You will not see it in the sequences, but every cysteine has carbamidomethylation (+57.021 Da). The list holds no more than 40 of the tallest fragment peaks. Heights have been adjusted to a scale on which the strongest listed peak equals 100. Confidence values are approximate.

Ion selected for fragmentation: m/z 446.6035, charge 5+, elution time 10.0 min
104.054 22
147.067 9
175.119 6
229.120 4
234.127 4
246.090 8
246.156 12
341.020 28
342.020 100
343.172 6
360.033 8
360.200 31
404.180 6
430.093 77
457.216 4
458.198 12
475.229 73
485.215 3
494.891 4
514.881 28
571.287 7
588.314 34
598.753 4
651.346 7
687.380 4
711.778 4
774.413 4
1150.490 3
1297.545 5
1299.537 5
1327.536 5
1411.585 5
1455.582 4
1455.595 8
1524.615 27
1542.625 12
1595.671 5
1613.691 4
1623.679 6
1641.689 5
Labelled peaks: y4 at 475.229, y5 at 588.314, y3 at 360.200, b13 3+ at 514.881, b13-H2O at 1524.615, imm. M at 104.054, b13 at 1542.625, y4-NH3 at 458.198, y2 at 246.156, b2 at 246.090, y5-NH3 at 571.287, y1 at 175.119, b14-H2O at 1623.679, y3-NH3 at 343.172, b14 at 1641.689, b11 at 1327.536, a11 at 1299.537, a14 at 1613.691, y6 at 687.380, int(ID) at 229.120, b12 at 1455.582, y7 at 774.413, y4-H2O at 457.216
Likeliest peptide: MNFSHGSHEYHQSVIDNAR (99%)
Elemental formula: C94H137N31O31S
Error: -0.3 ppm
Intensity explained: 54%
Backbone bonds with an ion: 9 of 18
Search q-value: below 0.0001
Measured neutral mass: 2227.981 Da
Residues whose order the peaks leave open: M1-N2, F3-H11

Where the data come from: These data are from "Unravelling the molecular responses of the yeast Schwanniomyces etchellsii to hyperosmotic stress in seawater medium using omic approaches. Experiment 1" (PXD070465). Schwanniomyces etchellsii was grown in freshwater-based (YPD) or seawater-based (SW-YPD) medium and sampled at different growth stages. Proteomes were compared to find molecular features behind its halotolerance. Sample conditions: organism: Schwanniomyces etchellsii; strain: CECT 11406; material: yeast cells. Peptides were generated by digestion with trypsin. For these measurements the instrument was TripleTOF 6600+.